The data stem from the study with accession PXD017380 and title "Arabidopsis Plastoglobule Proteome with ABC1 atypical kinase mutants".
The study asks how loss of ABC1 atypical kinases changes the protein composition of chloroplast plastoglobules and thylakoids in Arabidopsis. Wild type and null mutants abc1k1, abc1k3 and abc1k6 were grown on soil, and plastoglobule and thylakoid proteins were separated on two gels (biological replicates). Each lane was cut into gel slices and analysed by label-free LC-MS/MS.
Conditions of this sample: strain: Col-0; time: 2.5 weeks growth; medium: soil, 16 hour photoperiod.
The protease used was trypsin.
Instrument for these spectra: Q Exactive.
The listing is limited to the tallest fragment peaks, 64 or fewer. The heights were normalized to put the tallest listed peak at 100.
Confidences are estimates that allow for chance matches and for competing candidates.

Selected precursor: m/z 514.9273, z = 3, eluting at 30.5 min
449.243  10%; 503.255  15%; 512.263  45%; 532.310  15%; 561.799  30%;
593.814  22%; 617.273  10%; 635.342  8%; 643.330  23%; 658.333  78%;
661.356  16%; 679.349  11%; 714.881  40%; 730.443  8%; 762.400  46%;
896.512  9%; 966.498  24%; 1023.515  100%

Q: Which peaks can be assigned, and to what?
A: 532.310 is y4, 661.356 is y5, 762.400 is y6, 966.498 is y8, 1023.515 is y9, 512.263 is y9++, 561.799 is y10++, 643.330 is y11++, 503.255 is y9-H2O++

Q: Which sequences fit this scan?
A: WAYVGGFTEEKQK
Assignment confidence: high
Other possibilities: none

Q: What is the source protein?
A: Protein ACTIVITY OF BC1 COMPLEX KINASE 7, chloroplastic (ABC1K7, B9DGY1), residues 171 to 183 (shared; other genes: 1).

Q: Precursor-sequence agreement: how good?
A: The computed m/z is 514.9244; the error is therefore +5.6 ppm.

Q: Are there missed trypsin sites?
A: 1 (after K11).

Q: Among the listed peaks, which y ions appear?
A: y4, y5, y6, y8, y9, y10 and y11.